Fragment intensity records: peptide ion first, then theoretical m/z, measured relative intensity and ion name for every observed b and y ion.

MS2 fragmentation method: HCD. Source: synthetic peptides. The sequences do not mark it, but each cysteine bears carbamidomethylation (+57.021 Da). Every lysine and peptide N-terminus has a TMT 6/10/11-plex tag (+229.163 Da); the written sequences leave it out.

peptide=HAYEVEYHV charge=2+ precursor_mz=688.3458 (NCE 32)
<peaks>
(1121.547, 77.0) (b7)
(1009.463, 3.0) (y8)
(958.483, 100.0) (b6)
(829.441, 25.0) (b5)
(730.372, 37.0) (b4)
(646.320, 6.0) (y5)
(629.806, 29.0) (b8(2+))
(601.330, 12.0) (b3)
(561.277, 8.0) (b7(2+))
(547.251, 8.0) (y4)
(479.745, 49.0) (b6(2+))
(438.266, 15.0) (b2)
(418.208, 24.0) (y3)
(415.224, 19.0) (b5(2+))
(367.229, 14.0) (b1)
(365.690, 19.0) (b4(2+))
(255.145, 90.0) (y2)
</peaks>

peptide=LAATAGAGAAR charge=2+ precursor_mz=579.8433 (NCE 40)
<peaks>
(913.530, 25.0) (b9)
(842.493, 43.0) (b8)
(816.432, 100.0) (y10)
(785.472, 20.0) (b7)
(745.395, 43.0) (y9)
(714.435, 54.0) (b6)
(674.358, 26.0) (y8)
(657.413, 17.0) (b5)
(586.376, 35.0) (b4)
(573.310, 23.0) (y7)
(502.273, 13.0) (y6)
(485.328, 36.0) (b3)
(445.252, 5.0) (y5)
(414.291, 51.0) (b2)
(374.215, 6.0) (y4)
(343.254, 75.0) (b1)
(317.193, 3.0) (y3)
(246.156, 7.0) (y2)
(175.119, 86.0) (y1)
</peaks>

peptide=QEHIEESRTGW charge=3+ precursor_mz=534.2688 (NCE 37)
<peaks>
(1243.570, 1.0) (y10)
(1114.528, 2.0) (y9)
(977.469, 31.0) (y8)
(864.385, 100.0) (y7)
(737.414, 2.0) (b4)
(735.342, 37.0) (y6)
(698.855, 2.0) (b10(2+))
(624.330, 78.0) (b3)
(619.820, 1.0) (b8(2+))
(606.299, 31.0) (y5)
(557.767, 3.0) (y9(2+))
(541.769, 1.0) (b7(2+))
(519.267, 3.0) (y4)
(498.253, 3.0) (b6(2+))
(487.271, 94.0) (b2)
(433.732, 6.0) (b5(2+))
(369.211, 5.0) (b4(2+))
(363.166, 1.0) (y3)
(358.229, 17.0) (b1)
(312.669, 49.0) (b3(2+))
(262.119, 3.0) (y2)
(205.097, 5.0) (y1)
</peaks>

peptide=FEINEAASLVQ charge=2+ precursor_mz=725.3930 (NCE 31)
<peaks>
(1303.710, 27.5) (b10)
(1204.641, 40.0) (b9)
(1091.557, 82.5) (b8)
(1073.547, 100.0) (y10)
(1004.525, 45.0) (b7)
(933.488, 40.0) (b6)
(862.451, 70.0) (b5)
(733.408, 25.0) (b4)
(717.378, 3.8) (y7)
(619.365, 22.5) (b3)
(446.261, 6.2) (y4)
(377.239, 3.8) (b1)
(246.145, 80.0) (y2)
(147.076, 100.0) (y1)
</peaks>

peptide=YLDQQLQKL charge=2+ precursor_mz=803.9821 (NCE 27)
<peaks>
(1214.731, 16.0) (y8)
(1118.604, 12.0) (b7)
(1101.646, 18.0) (y7)
(990.546, 15.0) (b6)
(986.620, 69.0) (y6)
(877.462, 12.0) (b5)
(858.561, 12.0) (y5)
(749.403, 11.0) (b4)
(738.435, 99.0) (b8(2+))
(730.502, 18.0) (y4)
(621.345, 100.0) (b3)
(617.418, 22.0) (y3)
(506.318, 23.0) (b2)
(489.360, 21.0) (y2)
(393.234, 29.0) (b1)
</peaks>

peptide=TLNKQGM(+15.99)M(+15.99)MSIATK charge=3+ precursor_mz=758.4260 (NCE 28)
<peaks>
(972.030, 6.0) (y13(2+))
(898.977, 9.0) (b12(2+))
(879.517, 15.0) (y6)
(863.459, 25.0) (b11(2+))
(806.917, 26.0) (b10(2+))
(763.401, 33.0) (b9(2+))
(748.477, 62.0) (y5)
(697.880, 15.0) (b8(2+))
(661.445, 43.0) (y4)
(624.363, 30.0) (b7(2+))
(558.345, 12.0) (b3)
(550.845, 21.0) (b6(2+))
(548.361, 100.0) (y3)
(522.334, 45.0) (b5(2+))
(477.323, 55.0) (y2)
(458.305, 27.0) (b4(2+))
(444.302, 31.0) (b2)
(376.276, 42.0) (y1)
(331.218, 25.0) (b1)
</peaks>